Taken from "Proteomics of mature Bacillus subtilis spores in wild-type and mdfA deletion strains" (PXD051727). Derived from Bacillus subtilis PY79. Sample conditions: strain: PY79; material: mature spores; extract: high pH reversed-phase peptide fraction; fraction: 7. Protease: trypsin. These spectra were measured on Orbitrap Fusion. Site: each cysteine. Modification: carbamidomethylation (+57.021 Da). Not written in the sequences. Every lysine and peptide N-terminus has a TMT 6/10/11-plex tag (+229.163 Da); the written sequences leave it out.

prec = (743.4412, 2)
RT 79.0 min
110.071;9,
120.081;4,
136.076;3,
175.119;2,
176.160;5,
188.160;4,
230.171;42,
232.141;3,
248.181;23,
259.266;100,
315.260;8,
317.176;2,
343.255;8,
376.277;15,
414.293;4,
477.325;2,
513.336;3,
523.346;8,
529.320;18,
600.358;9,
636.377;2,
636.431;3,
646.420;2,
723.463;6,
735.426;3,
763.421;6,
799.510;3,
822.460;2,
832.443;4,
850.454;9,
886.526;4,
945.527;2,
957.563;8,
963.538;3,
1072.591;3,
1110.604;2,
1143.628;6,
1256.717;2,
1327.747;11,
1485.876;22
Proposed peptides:
#1 IADAYSIFK [0.99]
Chemical formula: C65[13C]8H114N12[15N]2O18; Mass error: +2.3 ppm; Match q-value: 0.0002; Protein match: Spore germination lipase LipC (lipC, P42969); Protein positions: 168-176; Species: Bacillus subtilis; Measured neutral mass: 1484.868 Da; Residues the ladder does not order: none
Fragment ions: 376.277 -> y1, 523.346 -> y2, 636.431 -> y3, 723.463 -> y4, 886.526 -> y5, 957.563 -> y6, 1072.591 -> y7, 1143.628 -> y8, 343.255 -> b1, 414.293 -> b2, 529.320 -> b3, 600.358 -> b4, 763.421 -> b5, 850.454 -> b6, 963.538 -> b7, 1110.604 -> b8, 832.443 -> b6-H2O, 945.527 -> b7-H2O, 315.260 -> a1, 735.426 -> a5, 822.460 -> a6, 1485.876 -> prec, 120.081 -> Imm-F, 136.076 -> Imm-Y, 230.171 -> whole tag